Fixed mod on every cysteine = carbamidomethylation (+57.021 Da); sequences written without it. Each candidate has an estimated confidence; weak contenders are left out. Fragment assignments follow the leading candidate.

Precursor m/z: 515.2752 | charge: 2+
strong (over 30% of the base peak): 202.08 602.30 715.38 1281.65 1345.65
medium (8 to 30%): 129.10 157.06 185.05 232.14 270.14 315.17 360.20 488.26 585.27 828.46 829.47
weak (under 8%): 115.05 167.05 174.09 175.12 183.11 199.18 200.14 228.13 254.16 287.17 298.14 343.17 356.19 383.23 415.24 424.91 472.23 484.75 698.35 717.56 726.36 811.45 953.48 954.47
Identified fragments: y1 +R at 175.12, y2 +G at 232.14, y3 +Q at 360.20, y4 +Q at 488.26, y5 +N at 602.30, y6 +L at 715.38, y7 +I at 828.46, b2 +SN at 202.08, b3 +I at 315.17, y3-NH3 at 343.17, y5-NH3 at 585.27, y6-NH3 at 698.35, y7-NH3 at 811.45, b2-NH3 at 185.05, b3-NH3 at 298.14, a2 at 174.09, a3 at 287.17, internal NI-CO at 200.14, internal NI at 228.13, internal LNQ at 356.19
Match: SNILNQQGR
Probability correct: 99%
Modifications: none
Chemical formula: C41H72N16O15
Calculated mass: 1028.5363 Da
Share of listed intensity explained: 66%
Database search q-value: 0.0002
Residues the ladder does not order: S1-N2

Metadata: The sample analysed here came from Drosophila melanogaster. The sample: strain: w1118; material: sperm from seminal vesicles; time: 7 days old; medium: cornmeal medium. The enzyme used for digestion was trypsin. Which instrument? Q Exactive.